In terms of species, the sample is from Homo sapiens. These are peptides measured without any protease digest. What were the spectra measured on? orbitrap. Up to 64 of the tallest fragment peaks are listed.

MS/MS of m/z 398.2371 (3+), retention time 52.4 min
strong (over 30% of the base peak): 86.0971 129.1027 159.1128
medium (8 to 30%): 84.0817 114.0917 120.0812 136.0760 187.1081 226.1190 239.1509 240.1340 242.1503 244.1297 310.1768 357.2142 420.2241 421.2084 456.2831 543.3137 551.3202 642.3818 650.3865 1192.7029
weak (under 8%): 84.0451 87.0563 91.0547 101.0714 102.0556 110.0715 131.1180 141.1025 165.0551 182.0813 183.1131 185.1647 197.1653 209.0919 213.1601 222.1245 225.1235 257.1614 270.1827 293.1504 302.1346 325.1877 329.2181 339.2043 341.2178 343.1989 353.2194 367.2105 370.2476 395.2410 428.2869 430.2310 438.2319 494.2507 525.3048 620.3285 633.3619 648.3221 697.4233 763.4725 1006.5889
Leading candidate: SVDKIVIQKY
Reliability: near certain
PTMs: none
Error: +2.6 ppm
Share of listed intensity explained: 63%
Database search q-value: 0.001
Measured neutral mass: 1191.689 Da
Order taken from the database: S1-V2
What each peak is: imm. Q-NH3 (84.0451) | imm. K-NH3 (84.0817) | imm. L/I (86.0971) | imm. Q (101.0714) | imm. Y (136.0760) | a2 (159.1128) | y1 (182.0813) | int. IV-CO (185.1647) | b2 (187.1081) | int. IV (213.1601) | int. IQ (242.1503) | int. DK (244.1297) | int. QK (257.1614) | y2-NH3 (293.1504) | b3 (302.1346) | y2 (310.1768) | int. VIQ (341.2178) | int. VDK (343.1989) | int. DKI (357.2142) | int. IQK (370.2476) | y3-H2O (420.2241) | y3-NH3 (421.2084) | b4 (430.2310) | y3 (438.2319) | int. VDKI (456.2831) | b5-H2O (525.3048) | b5 (543.3137) | y4 (551.3202) | y5-NH3 (633.3619) | b6 (642.3818) | y5 (650.3865) | y6 (763.4725) | y8 (1006.5889)